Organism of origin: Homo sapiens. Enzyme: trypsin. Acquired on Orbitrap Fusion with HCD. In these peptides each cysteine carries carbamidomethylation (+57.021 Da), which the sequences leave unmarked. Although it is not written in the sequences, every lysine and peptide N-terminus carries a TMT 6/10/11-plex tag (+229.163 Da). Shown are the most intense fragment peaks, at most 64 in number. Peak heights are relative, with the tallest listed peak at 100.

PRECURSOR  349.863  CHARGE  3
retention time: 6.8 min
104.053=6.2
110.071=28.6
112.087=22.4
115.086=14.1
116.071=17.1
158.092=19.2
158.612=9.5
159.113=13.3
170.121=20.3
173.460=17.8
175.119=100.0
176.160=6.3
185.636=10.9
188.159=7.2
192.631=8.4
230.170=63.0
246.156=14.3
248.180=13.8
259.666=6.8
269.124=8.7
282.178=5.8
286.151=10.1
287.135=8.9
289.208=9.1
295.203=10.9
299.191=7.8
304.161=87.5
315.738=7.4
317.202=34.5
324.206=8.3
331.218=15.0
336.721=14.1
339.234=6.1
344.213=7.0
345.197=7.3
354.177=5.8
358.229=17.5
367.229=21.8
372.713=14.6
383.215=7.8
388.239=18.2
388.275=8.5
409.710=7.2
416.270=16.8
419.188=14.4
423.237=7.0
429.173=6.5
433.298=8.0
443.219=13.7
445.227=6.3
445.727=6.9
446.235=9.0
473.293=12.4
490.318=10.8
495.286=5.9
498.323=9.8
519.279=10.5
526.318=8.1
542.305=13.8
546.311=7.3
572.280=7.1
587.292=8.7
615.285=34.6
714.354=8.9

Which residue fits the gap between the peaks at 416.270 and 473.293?
Spacing 57.023 -> glycine (G), residue mass 57.021.

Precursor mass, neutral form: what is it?
The expression (m/z − 1.00728) × 3 evaluates to 1046.567 Da.

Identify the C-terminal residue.
Arginine [R].

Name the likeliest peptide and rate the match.
  SVGRDER | confident, 99%

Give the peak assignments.
Imm-R-NH3 (112.087); y1-NH3 (158.092); y1 (175.119); intact tag (230.170); y2-H2O (286.151); y2-NH3 (287.135); a1 (289.208); y2 (304.161); b1 (317.202); b5(2+) (372.713); a2 (388.275); b2 (416.270); y3 (419.188); b3 (473.293); y5-NH3 (615.285); y6-NH3 (714.354)

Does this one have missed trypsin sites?
Missed after R4; count 1.